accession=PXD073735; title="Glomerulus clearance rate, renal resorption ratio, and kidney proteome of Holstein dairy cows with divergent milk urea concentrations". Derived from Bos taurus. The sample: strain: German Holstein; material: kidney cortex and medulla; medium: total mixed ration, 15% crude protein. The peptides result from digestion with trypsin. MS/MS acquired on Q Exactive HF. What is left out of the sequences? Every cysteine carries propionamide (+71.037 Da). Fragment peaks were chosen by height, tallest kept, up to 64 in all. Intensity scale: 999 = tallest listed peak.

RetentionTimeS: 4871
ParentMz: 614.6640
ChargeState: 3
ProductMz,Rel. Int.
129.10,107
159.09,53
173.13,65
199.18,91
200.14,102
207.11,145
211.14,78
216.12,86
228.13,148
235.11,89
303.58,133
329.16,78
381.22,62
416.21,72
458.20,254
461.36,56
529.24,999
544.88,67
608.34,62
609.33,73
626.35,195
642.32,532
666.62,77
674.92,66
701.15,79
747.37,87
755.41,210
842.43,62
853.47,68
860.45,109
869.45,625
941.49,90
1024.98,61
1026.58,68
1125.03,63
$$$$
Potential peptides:
1. FSPLTSNLINLLAEN[Ammonia-loss]GR - leaning
Observed mass: 1840.970 Da
Peak assignments:
200.14 int. NL-CO
207.11 a2
211.14 int. PL
228.13 int. NL
235.11 b2
329.16 y3
458.20 y4
529.24 y5
626.35 int. PLTSNL
642.32 y6
747.37 b7
755.41 y7
842.43 b8-H2O
860.45 b8
869.45 y8